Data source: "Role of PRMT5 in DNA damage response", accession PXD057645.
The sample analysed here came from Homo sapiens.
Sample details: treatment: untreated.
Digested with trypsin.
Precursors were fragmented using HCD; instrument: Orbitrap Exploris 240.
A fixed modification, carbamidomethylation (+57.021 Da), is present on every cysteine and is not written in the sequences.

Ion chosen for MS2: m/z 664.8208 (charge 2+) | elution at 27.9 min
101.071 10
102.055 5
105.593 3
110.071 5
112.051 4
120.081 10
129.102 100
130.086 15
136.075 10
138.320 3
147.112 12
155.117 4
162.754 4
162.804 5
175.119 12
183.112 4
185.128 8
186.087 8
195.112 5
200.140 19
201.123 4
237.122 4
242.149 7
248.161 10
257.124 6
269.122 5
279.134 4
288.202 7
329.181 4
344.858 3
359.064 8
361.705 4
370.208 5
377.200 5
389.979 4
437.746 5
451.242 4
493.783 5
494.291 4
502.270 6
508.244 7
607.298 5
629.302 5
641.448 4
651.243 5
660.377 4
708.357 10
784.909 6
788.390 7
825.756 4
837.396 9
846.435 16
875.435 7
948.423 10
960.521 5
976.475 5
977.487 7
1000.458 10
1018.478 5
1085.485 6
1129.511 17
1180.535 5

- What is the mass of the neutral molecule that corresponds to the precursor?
  1327.627 Da [(m/z − 1.00728) × 2].

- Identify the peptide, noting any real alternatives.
  AKEYESLMETK, 0.99

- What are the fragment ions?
  y1 +K 147.112, y2 +T 248.161, y3 +E 377.200, y4 +M 508.244, y6 +SL 708.357, y7 +E 837.396, y8 +Y 1000.458, y9 +E 1129.511, y10 2+ +K 629.302, b2 +AK 200.140, b3 +E 329.181, y1-H2O 129.102, y1-NH3 130.086, b2-NH3 183.112, Imm-E 102.055, Imm-Y 136.075

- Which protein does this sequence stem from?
  S phase cyclin A-associated protein in the endoplasmic reticulum (SCAPER, Q9BY12), residues 883 to 893.

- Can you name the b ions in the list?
  b2 and b3.